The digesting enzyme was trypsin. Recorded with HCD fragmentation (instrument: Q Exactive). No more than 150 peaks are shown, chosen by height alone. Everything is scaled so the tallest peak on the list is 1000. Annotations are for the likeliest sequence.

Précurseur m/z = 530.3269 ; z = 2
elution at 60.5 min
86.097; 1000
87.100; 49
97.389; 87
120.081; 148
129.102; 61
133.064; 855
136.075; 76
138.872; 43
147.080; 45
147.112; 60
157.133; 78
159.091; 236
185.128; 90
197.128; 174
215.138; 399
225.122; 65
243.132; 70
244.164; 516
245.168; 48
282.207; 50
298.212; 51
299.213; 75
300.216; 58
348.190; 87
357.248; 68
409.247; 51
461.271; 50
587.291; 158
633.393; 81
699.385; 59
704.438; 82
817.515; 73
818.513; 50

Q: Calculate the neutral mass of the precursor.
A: First m/z − 1.00728, then × 2: 1058.639 Da.

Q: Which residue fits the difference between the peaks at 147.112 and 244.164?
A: The residue matching the gap of 97.052 is proline (P), residue mass 97.053.

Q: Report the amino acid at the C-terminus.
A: Lysine [K].

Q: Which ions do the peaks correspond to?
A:
86.10,immonium L/I
87.10,immonium L/I isotope
129.10,y1-H2O
136.08,immonium Y
147.11,y1
157.13,LA-CO internal
185.13,LA internal
215.14,a2
225.12,b2-H2O
243.13,b2
244.16,y2
245.17,y2 isotope
298.21,ILA internal
348.19,LAY internal
357.25,y3
409.25,b4-H2O
461.27,ILAY internal
633.39,y5
817.52,y7
818.51,y7 isotope

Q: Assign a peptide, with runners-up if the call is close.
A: EILAYIIPK 99%

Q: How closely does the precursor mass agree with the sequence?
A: Taking 530.3261 as the calculated m/z, the error equals +1.6 ppm.